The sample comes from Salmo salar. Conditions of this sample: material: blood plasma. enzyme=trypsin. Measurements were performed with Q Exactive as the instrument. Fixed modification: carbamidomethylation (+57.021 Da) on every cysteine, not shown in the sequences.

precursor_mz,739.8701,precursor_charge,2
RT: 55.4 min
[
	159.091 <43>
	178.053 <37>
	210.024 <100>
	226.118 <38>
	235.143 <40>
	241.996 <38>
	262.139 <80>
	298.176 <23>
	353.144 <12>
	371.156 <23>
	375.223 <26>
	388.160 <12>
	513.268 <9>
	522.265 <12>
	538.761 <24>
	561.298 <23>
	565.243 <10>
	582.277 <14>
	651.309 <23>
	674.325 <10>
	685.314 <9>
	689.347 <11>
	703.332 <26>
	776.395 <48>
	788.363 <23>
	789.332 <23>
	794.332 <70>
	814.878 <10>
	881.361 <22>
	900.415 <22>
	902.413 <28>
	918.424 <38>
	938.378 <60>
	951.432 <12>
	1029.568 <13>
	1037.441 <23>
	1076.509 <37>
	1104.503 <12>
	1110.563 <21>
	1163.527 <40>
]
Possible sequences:
* TTISHYSQWIDK | almost certain
Mods: none; Molecular formula: C67H99N17O21; Intensity explained: 43%; Source protein: trypsin (LOC101448046, M4V2E4); Protein positions: 204-215; Organism: Salmo salar; Observed mass: 1477.726 Da; Residues whose order the peaks leave open: T2-I3, H5-Y6, S7-Q8, D11-K12
Fragment assignments: W immonium = 159.091; y2 = 262.139; b3-H2O = 298.176; y3 = 375.223; int(SHY) = 388.160; b5-H2O = 522.265; y8++ = 538.761; y4 = 561.298; y9++ = 582.277; y11++ = 689.347; b6 = 703.332; y6 = 776.395; b8-H2O = 900.415; b8 = 918.424; y8 = 1076.509; b9 = 1104.503; y9 = 1163.527